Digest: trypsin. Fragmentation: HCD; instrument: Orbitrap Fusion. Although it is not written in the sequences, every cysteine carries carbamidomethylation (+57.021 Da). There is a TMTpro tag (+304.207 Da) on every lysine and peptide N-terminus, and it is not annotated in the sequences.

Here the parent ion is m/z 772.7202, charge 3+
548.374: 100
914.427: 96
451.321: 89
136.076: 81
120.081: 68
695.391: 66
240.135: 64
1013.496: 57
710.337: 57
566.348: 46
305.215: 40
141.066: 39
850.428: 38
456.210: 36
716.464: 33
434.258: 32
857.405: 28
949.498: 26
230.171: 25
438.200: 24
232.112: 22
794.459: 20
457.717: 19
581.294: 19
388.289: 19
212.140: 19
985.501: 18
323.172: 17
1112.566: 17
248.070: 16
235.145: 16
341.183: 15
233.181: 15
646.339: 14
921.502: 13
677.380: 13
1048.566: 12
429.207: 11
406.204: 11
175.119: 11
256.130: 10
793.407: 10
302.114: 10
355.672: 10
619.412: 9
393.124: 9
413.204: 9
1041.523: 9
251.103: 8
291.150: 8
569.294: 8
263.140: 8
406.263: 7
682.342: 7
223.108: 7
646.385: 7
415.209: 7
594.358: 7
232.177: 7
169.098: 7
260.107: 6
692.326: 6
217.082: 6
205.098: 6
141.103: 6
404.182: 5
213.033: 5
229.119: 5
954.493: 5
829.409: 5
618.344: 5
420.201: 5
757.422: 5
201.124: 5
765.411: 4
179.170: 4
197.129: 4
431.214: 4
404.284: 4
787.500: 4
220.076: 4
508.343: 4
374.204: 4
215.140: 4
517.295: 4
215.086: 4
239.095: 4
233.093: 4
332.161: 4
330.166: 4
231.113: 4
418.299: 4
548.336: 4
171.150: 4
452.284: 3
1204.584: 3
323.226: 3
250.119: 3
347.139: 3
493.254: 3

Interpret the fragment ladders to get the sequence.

The precursor ion (m/z 772.7202, charge 3+) has a neutral mass of 2315.139 Da.

y series, read from the C-terminus, beginning at water plus a proton (19.018):
y1 451.321: +432.303 = K(+304.21)
y2 566.348: +115.027 = D
y3 695.391: +129.043 = E
y4 794.459: +99.068 = V
y5 954.493: +160.034 = C(+57.02)
y6 1041.523: +87.030 = S
y7 1204.584: +163.061 = Y
Subtracting the last y ion from MH+: 1111.56 = an unresolved gap

From the N-terminus, the b series, with one proton (1.007) as its origin:
b1 434.258: +433.251 = E with the terminal +304.21
b2 581.294: +147.036 = M(+15.99)
b3 710.337: +129.043 = E
b4 857.405: +147.068 = F
b5 914.427: +57.022 = G
b6 1013.496: +99.069 = V
b7 1112.566: +99.070 = V

The matching sequence is EM(+15.99)EFGVVYSCVEDK, which has a calculated mass of 2315.131 Da.

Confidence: confident, 99%
Peak labels: 451.32 y1; 566.35 y2; 695.39 y3; 794.46 y4; 954.49 y5; 1041.52 y6; 1204.58 y7; 434.26 b1; 581.29 b2; 710.34 b3; 857.41 b4; 914.43 b5; 1013.50 b6; 1112.57 b7; 548.34 y2-H2O; 677.38 y3-H2O; 517.30 b2-CH4SO; 646.34 b3-CH4SO; 692.33 b3-H2O; 793.41 b4-CH4SO; 850.43 b5-CH4SO; 949.50 b6-CH4SO; 1048.57 b7-CH4SO; 406.26 a1; 682.34 a3; 829.41 a4; 985.50 a6; 201.12 internal VE-CO; 205.10 internal FG; 220.08 internal SC-CO; 223.11 internal YS-CO; 229.12 internal VE; 232.11 internal CV-CO; 233.09 internal YS-H2O; 235.15 internal VY-CO; 248.07 internal SC; 251.10 internal YS; 260.11 internal CV; 263.14 internal VY; 347.14 internal SCV; 120.08 imm F; 136.08 imm Y; 305.22 intact tag